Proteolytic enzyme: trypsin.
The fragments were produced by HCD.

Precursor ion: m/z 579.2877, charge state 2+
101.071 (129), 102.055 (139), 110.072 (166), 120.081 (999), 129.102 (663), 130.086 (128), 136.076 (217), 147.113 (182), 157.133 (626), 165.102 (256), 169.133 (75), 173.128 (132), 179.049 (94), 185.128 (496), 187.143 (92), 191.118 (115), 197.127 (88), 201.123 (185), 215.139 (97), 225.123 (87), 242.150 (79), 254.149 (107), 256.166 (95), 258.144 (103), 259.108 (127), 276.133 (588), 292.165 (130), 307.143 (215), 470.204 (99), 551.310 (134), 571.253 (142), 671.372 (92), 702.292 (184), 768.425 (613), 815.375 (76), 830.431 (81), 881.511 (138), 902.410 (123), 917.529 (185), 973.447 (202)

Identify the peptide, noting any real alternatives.
1. ALASLMTYKC[+57.0215] (0.99)

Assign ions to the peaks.
m/z 179.05: y1
m/z 307.14: y2
m/z 470.20: y3
m/z 571.25: y4
m/z 702.29: y5
m/z 815.38: y6
m/z 902.41: y7
m/z 973.45: y8
m/z 185.13: b2
m/z 256.17: b3
m/z 157.13: a2
m/z 136.08: imm. Y